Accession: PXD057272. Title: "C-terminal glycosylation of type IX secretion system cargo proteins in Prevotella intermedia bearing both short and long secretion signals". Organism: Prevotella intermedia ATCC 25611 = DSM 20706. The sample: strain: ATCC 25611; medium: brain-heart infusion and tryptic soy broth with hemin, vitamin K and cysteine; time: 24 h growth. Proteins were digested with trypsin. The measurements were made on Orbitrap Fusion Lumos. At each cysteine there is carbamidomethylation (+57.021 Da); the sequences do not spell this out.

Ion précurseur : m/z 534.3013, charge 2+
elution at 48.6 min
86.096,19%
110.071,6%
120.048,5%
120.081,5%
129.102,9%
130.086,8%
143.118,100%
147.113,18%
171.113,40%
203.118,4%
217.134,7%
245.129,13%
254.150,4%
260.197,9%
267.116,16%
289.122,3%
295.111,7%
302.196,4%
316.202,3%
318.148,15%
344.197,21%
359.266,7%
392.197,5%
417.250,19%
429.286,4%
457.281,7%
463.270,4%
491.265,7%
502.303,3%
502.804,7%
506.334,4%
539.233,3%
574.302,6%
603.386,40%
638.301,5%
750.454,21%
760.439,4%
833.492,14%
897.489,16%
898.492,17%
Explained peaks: y1 +K at 147.11, y2 +I at 260.20, y3 +V at 359.27, y4 +F at 506.33, y5 +P at 603.39, y5^2+ at 302.20, y6 +F at 750.45, y7 +M[Oxidation] at 897.49, b2 +GI at 171.11, b3 +M[Oxidation] at 318.15, y1-18 at 129.10, y1-17 at 130.09, y7-64 at 833.49, b3-64 at 254.15, a2 at 143.12, parent-64^2+ at 502.30, int. FP-28 at 217.13, int. FP at 245.13, int. M[Oxidation]F-28 at 267.12, int. M[Oxidation]F at 295.11, int. PFV at 344.20, int. FPF at 392.20, int. PFVI at 457.28, int. FPFV at 491.27, int. M[Oxidation]FPF at 539.23, imm L/I at 86.10, imm F at 120.08, y7 13C at 898.49
Assignment: GIM[Oxidation]FPFVIK
ID confidence: almost certain, 99%
Modified residues: oxidation on M3; Calculated monoisotopic mass: 1066.5885 Da; Mass error: -0.4 ppm; Explained intensity: 87%; Bonds covered: 7 of 8; Protein match: DUF262 domain-containing protein (CLI71_04925, A0A2A6EG72); Organism: Prevotella intermedia; Observed mass: 1066.588 Da; Residues the ladder does not order: G1-I2